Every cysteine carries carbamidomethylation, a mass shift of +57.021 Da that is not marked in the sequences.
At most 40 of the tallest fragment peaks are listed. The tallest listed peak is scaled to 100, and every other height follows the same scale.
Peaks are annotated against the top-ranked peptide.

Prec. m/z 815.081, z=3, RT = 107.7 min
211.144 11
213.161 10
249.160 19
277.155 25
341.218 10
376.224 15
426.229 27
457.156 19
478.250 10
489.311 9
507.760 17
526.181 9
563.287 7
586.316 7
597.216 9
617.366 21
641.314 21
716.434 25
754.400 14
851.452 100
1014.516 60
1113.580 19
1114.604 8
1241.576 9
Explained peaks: 478.250 (y4); 641.314 (y5 +Y); 754.400 (y6 +I); 851.452 (y7 +P); 426.229 (y7^2); 1014.516 (y8 +Y); 507.760 (y8^2); 1113.580 (y9 +V); 277.155 (b2 +YI); 376.224 (b3 +V); 489.311 (b4 +L); 617.366 (b5 +Q); 716.434 (b6 +V); 249.160 (a2); 211.144 (internal-PI); 213.161 (internal-IV); 341.218 (internal-VLQ); 457.156 (internal-PDED)
Candidate: YIVLQVPDEDSAVYPIYTTEK [0.99]
Chemical formula: C113H171N23O37
Monoisotopic mass: 2442.2206 Da
Matched intensity: 90%
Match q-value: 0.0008
Source protein: Vitellogenin (RvY_01073-1, A0A1D1UL42)
Protein positions: 232-252
Taxon: Ramazzottius varieornatus
Measured neutral mass: 2442.221 Da
Specificity: one end was not made by the enzyme

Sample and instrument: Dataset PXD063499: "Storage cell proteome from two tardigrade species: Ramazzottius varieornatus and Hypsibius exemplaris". The study's record names Ramazzottius varieornatus and Hypsibius exemplaris. Recorded for this sample: material: storage cells; treatment: starved 48 h. Protease for the digest: trypsin. Instrument used: Orbitrap Exploris 480. Fragmentation used: HCD.